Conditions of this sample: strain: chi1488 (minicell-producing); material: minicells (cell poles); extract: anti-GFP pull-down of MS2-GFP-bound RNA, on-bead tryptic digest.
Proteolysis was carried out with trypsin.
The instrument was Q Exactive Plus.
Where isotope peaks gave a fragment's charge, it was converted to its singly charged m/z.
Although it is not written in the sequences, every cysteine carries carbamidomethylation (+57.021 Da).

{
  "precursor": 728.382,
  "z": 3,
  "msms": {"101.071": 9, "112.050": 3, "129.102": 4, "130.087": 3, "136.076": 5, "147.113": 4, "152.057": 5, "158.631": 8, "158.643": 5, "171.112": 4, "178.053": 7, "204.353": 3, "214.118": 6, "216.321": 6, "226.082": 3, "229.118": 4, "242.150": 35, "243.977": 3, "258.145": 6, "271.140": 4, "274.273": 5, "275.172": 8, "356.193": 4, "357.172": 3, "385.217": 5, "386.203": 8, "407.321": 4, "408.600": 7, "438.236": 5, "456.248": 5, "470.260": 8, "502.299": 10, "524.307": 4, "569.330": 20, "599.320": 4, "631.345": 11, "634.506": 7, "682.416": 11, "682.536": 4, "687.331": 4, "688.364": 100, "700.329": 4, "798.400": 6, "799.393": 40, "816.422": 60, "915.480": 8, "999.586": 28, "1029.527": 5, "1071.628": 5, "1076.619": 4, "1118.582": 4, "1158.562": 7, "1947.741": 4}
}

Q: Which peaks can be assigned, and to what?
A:
| m/z | ion |
|---|---|
| 147.113 | y1 +K |
| 275.172 | y2 +Q |
| 502.299 | y4 +VQ |
| 631.345 | y5 +E |
| 688.364 | y6 +G |
| 816.422 | y7 +Q |
| 915.480 | y8 +V |
| 1029.527 | y9 +N |
| 1158.562 | y10 +E |
| 687.331 | y13++ +SGA |
| 242.150 | b3 +AGL |
| 456.248 | b5 +VD |
| 569.330 | b6 +I |
| 682.416 | b7 +L |
| 129.102 | y1-H2O |
| 130.087 | y1-NH3 |
| 258.145 | y2-NH3 |
| 385.217 | y3-H2O |
| 386.203 | y3-NH3 |
| 799.393 | y7-NH3 |
| 438.236 | b5-H2O |
| 101.071 | a2 |
| 171.112 | int(GL) |
| 214.118 | int(NV) |
| 229.118 | int(DI) |
| 356.193 | int(VQQ) |

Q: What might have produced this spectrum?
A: AGLVDILGASGAENVQGEVQQK
Conf.: 0.99

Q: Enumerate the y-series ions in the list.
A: y1, y2, y4, y5, y6, y7, y8, y9, y10 and y13.

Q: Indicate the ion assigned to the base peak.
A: Assignment for m/z 688.364: y6, i.e. the last 6 residues (GEVQQK), charge 1+.

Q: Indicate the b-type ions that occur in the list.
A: b3, b5, b6 and b7.